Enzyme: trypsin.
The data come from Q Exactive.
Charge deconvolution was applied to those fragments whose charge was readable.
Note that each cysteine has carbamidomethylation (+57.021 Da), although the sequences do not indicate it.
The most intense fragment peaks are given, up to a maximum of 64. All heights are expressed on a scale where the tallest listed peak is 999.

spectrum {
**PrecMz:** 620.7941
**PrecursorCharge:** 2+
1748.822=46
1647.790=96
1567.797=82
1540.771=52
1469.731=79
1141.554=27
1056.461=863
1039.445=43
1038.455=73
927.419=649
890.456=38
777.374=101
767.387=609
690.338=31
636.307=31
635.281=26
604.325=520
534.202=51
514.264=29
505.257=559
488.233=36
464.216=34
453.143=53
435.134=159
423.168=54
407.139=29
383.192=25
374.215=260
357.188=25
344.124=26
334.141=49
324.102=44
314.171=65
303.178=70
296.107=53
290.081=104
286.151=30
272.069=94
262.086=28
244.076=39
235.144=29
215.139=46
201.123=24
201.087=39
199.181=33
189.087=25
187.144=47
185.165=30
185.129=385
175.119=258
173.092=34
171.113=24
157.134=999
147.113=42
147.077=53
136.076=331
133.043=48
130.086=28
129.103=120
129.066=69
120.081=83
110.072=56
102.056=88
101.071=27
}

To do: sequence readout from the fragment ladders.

The precursor sits at m/z 620.7941 with charge 2+, so the neutral mass is 1239.574 Da.

y series read C-terminus first; origin at water plus a proton (19.018):
y1 175.119: +156.101 = R
y2 303.178: +128.059 = Q
y3 374.215: +71.037 = A
y4 505.257: +131.042 = M
y5 604.325: +99.068 = V
y6 767.387: +163.062 = Y
y7 927.419: +160.032 = C(+57.02)
y8 1056.461: +129.042 = E
Step from the last y ion to MH+: 184.12 = tentatively A + L/I, order unknown

The b ions, taken from the N-terminus, build up from a proton (1.007):
b2 185.129: +184.122 = tentatively A + L/I, order unknown
b3 314.171: +129.042 = E

Partial sequence: [184.122]ECYVMAQR.

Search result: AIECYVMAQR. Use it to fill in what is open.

184.122: AI, 184.121 by calculation
The peptide's calculated mass is 1239.574 Da.

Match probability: 99%
Fragment matches:
157.134  a2
1056.461  y8
927.419  y7
767.387  y6
505.257  y4
604.325  y5
185.129  b2
136.076  Imm-Y
374.215  y3
175.119  y1
435.134  int ECY-H2O
290.081  int EC
272.069  int EC-H2O
102.056  Imm-E
1038.455  y8-H2O
303.178  y2
314.171  b3
423.168  int CYV
296.107  int CY-CO
453.143  int ECY
133.043  Imm-C(cam)
324.102  int CY
488.233  y4-NH3
464.216  y7++
286.151  y2-NH3
262.086  int EC-CO
101.071  Imm-Q
357.188  y3-NH3